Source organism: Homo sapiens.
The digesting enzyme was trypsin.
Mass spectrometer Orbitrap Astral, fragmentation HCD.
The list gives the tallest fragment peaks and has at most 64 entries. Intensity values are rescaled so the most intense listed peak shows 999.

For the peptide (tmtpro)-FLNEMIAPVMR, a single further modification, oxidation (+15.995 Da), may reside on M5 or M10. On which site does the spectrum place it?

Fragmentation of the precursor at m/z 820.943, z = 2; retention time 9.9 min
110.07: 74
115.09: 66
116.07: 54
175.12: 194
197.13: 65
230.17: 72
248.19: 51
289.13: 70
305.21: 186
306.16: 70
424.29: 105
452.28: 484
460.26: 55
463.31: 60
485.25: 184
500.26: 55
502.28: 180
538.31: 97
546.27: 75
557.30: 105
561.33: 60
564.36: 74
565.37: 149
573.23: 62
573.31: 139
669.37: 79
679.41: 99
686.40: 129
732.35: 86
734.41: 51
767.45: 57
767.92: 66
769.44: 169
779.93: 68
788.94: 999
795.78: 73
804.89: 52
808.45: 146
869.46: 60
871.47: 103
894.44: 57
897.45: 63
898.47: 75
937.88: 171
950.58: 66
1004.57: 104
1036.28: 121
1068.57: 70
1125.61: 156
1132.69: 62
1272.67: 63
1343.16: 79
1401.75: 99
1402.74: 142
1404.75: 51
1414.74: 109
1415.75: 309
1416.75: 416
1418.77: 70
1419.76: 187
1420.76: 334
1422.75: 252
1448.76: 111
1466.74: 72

Take y4+ at 502.28, y5+ at 573.31 and y6+ at 686.40: this evidence fits M5 and not M10. Modified at M5: (tmtpro)-FLNEM(ox)IAPVMR.

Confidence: near certain
Explained peaks:
* 175.12 = y1+
* 289.13 = y2-NH3+
* 305.21 = cleaved tag
* 306.16 = y2+
* 424.29 = a1+
* 452.28 = b1+
* 485.25 = y4-NH3+
* 502.28 = y4+
* 565.37 = b2+
* 573.31 = y5+
* 669.37 = y6-NH3+
* 679.41 = b3+
* 686.40 = y6+
* 769.44 = y7-CH4SO+
* 788.94 = precursor-CH4SO++
* 808.45 = b4+
* 1004.57 = b6-CH4SO+
* 1068.57 = b6+
* 1125.61 = y10-CH4SO+
* 1448.76 = b10-H2O+